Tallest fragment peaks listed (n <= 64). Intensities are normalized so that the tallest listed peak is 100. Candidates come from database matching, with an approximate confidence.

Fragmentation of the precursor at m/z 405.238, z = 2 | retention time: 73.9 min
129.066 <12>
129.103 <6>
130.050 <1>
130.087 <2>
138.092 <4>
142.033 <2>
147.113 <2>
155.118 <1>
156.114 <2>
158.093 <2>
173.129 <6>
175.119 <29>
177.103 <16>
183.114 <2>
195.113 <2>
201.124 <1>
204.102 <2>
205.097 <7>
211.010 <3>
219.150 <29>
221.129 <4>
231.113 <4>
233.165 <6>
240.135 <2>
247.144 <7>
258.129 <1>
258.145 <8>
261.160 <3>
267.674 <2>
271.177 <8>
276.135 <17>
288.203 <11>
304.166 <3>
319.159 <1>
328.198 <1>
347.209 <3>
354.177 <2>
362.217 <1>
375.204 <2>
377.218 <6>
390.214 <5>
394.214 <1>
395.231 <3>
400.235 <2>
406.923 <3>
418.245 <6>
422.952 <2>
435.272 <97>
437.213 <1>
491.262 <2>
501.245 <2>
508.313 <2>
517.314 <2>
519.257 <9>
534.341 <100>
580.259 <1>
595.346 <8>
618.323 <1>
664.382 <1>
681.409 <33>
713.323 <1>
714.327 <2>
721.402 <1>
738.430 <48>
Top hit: AGFVFLR, 0.99
Formula: C40H60N10O8
Monoisotopic mass: 808.4596 Da
Intensity explained: 80%
Source protein: Uncharacterized protein (CHLRE_03g174300v5, A8IE74)
Protein positions: 164-170
Organism: Chlamydomonas reinhardtii
Precursor neutral mass: 808.461 Da
Order taken from the database: none
Marked peaks:
* 129.07 = b2
* 158.09 = y1-NH3
* 175.12 = y1
* 177.10 = internal GF-CO
* 205.10 = internal GF
* 219.15 = internal FV-CO
* 233.17 = internal FL-CO
* 247.14 = internal FV
* 261.16 = internal FL
* 267.67 = y4(2+)
* 271.18 = y2-NH3
* 276.14 = b3
* 288.20 = y2
* 304.17 = internal GFV
* 347.21 = a4
* 375.20 = b4
* 394.21 = internal FVF
* 418.25 = y3-NH3
* 435.27 = y3
* 517.31 = y4-NH3
* 534.34 = y4
* 664.38 = y5-NH3
* 681.41 = y5
* 721.40 = y6-NH3
* 738.43 = y6

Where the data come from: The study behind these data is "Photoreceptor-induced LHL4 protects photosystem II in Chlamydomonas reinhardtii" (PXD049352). The sample originates from Chlamydomonas reinhardtii. Enzyme used for proteolysis: trypsin. Analysis was carried out on Orbitrap Exploris 480.